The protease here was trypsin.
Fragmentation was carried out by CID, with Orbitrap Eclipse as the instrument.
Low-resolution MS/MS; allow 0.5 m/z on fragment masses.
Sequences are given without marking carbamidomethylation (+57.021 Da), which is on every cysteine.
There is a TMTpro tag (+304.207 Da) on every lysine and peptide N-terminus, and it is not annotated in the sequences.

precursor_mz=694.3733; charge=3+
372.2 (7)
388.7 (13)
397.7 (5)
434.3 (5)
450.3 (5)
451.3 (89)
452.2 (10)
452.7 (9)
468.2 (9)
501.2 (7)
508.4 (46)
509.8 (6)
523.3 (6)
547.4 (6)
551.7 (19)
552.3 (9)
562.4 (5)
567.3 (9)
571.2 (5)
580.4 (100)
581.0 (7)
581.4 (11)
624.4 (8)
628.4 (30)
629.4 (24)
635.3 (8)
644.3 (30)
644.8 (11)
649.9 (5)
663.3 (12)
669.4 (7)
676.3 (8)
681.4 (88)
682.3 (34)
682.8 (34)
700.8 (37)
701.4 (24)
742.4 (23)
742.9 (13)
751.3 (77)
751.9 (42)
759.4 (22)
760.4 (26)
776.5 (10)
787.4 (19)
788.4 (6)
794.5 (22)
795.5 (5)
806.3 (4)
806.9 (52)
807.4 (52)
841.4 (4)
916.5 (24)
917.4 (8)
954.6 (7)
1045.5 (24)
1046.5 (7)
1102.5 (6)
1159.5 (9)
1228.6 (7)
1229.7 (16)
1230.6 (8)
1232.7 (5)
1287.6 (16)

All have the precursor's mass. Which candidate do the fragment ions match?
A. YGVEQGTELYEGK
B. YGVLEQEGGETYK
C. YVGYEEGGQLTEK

Pick C, YVGYEEGGQLTEK.

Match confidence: 99%
Peaks accounted for: [(397.7, "y4++"), (434.3, "y1-NH3+"), (451.3, "y1+"), (452.2, "y1+ 13C"), (468.2, "b1+"), (523.3, "b6++"), (551.7, "b7++"), (562.4, "y2-H2O+"), (567.3, "b2+"), (571.2, "b8-H2O++"), (580.4, "y2+"), (624.4, "b3+"), (635.3, "b9-H2O++"), (644.3, "b9++"), (663.3, "y3-H2O+"), (681.4, "y3+"), (682.3, "y3+ 13C"), (700.8, "b10++"), (742.4, "b11-H2O++"), (751.3, "b11++"), (759.4, "a4+"), (776.5, "y4-H2O+"), (787.4, "b4+"), (788.4, "b4+ 13C"), (794.5, "y4+"), (795.5, "y4+ 13C"), (807.4, "y12++"), (916.5, "b5+"), (917.4, "b5+ 13C"), (1045.5, "b6+"), (1046.5, "b6+ 13C"), (1102.5, "b7+"), (1159.5, "b8+"), (1287.6, "b9+")]